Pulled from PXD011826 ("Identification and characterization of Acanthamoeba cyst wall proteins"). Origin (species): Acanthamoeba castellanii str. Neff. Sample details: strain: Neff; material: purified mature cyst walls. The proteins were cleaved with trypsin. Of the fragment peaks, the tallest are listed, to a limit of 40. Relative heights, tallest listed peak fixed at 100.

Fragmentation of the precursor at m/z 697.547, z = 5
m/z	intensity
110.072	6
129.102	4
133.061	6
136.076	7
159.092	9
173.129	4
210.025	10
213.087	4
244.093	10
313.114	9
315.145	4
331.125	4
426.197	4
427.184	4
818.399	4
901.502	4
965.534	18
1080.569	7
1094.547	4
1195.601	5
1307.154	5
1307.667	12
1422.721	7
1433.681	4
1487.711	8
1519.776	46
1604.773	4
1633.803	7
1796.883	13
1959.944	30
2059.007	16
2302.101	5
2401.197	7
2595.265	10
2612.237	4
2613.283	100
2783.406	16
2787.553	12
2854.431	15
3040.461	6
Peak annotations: 965.53: y(7)+, 1080.57: y(8)+ +D, 1195.60: y(9)+ +D, 1422.72: y(11)+ +NI, 1519.78: y(12)+ +P, 1633.80: y(13)+ +N, 1796.88: y(14)+ +Y, 1959.94: y(15)+ +Y, 2059.01: y(16)+ +V, 2401.20: y(19)+ +VDK, 2613.28: y(21)+ +PD, 1307.15: y(21)++, 2783.41: y(23)+ +GL, 2854.43: y(24)+ +A, 3040.46: y(25)+ +W, 244.09: b(2)+ +DQ, 331.13: b(3)+ +S, 2595.27: y(21)-H2O+, 313.11: b(3)-H2O+, 426.20: b(4)-H2O+, 427.18: b(4)-NH3+, 213.09: PD internal, 315.15: WAG internal, 110.07: Imm-H, 136.08: Imm-Y, 159.09: Imm-W, 1307.67: y(21)++ isotope
Top hit: DQSLWAGLPDVDKVYYNPNIDDHTLWRPR (high)
Chemical formula: C158H231N43O47; Bonds covered: 16 of 28; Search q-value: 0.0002; Organism: Acanthamoeba castellanii; Measured neutral mass: 3482.699 Da